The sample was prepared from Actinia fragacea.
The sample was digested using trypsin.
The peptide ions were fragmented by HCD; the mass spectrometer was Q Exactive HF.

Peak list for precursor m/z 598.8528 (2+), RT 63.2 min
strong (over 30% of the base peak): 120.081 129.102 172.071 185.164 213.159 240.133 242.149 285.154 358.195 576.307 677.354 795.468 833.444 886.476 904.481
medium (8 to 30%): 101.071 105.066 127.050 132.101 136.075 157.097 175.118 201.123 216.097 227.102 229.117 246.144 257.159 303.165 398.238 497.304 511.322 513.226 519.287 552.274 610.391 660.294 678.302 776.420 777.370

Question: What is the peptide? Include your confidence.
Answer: VLIQGVAGGVGNL
Conf.: secure
Close rivals: -

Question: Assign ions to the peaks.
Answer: 101.07: immonium Q, 132.10: y1, 185.16: a2, 213.16: b2, 229.12: y2-17, 246.14: y2, 285.15: y3-18, 303.17: y3, 398.24: int(IQGV), 511.32: b5, 610.39: b6, 795.47: b9

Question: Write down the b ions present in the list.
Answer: b2, b5, b6 and b9.

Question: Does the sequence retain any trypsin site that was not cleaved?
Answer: Count: 0.

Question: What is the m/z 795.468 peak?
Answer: m/z 795.468 is identified as b9, representing the first 9 residues (VLIQGVAGG), charge 1+.

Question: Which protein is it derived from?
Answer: Uncharacterized protein LOC116307088 (LOC116307088, A0A6P8J0U0, Actinia tenebrosa), residues 174 to 186.